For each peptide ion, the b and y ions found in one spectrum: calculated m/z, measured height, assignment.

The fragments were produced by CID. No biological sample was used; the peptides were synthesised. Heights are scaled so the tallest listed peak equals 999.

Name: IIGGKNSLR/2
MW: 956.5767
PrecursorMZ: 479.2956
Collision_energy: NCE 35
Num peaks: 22
175.119 28 y1
227.175 106 b2
235.160 1 b5++
245.143 1 y4++
284.197 14 b3
288.203 7 y2
292.182 1 b6++
309.190 10 y5++
337.701 20 y6++
341.218 8 b4
366.212 663 y7++
375.235 25 y3
392.240 1 b8++
422.754 413 y8++
489.278 119 y4
583.356 12 b6
617.373 27 y5
670.388 7 b7
674.394 51 y6
731.416 999 y7
783.472 36 b8
844.500 24 y8

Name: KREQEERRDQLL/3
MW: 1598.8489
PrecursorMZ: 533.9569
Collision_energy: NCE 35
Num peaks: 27
207.627 3 b3++
245.186 31 y2
285.203 44 b2
322.690 7 y5++
336.177 7 b5++
373.245 52 y3
400.741 831 y6++
414.246 92 b3
488.271 20 y4
529.783 1 y8++
542.305 57 b4
556.800 59 b8++
593.812 204 y9++
614.313 215 b9++
644.373 74 y5
658.334 145 y10++
671.347 999 b5
678.342 35 b10++
734.884 37 b11++
736.384 45 y11++
800.390 262 b6
800.474 262 y6
929.516 2 y7
956.491 39 b7
1058.559 1 y8
1112.592 1 b8
1186.617 1 y9

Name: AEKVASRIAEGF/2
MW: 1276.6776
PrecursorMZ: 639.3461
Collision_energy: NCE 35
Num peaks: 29
201.087 33 b2
223.108 37 y2
329.182 61 b3
352.150 26 y3
371.714 16 b7++
390.206 1 y7++
423.187 32 y4
428.250 488 b4
428.256 488 b8++
463.775 47 b9++
475.259 9 y9++
499.287 124 b5
528.296 270 b10++
536.271 26 y5
539.306 541 y10++
556.807 236 b11++
586.320 34 b6
603.828 72 y11++
692.373 82 y6
742.421 89 b7
779.405 317 y7
850.442 999 y8
855.505 172 b8
926.542 224 b9
949.510 538 y9
1055.584 44 b10
1077.605 50 y10
1112.606 14 b11
1206.648 1 y11

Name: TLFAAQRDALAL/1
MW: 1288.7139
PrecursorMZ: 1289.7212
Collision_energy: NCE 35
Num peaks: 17
362.207 4 b3
387.260 3 y4
433.245 15 b4
502.287 4 y5
504.282 31 b5
632.340 30 b6
658.388 49 y6
786.447 38 y7
788.441 210 b7
857.484 74 y8
903.468 999 b8
928.521 101 y9
974.505 107 b9
1075.589 95 y10
1087.589 196 b10
1158.627 600 b11
1188.674 69 y11

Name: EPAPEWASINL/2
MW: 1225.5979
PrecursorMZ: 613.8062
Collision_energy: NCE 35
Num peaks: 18
227.103 28 b2
246.145 461 y2
298.140 33 b3
359.229 82 y3
395.193 14 b4
446.261 211 y4
517.298 201 y5
524.235 140 b5
703.377 132 y6
710.314 231 b6
781.352 480 b7
832.420 45 y7
868.384 253 b8
929.473 94 y8
981.468 999 b9
1000.510 59 y9
1095.510 244 b10
1097.563 132 y10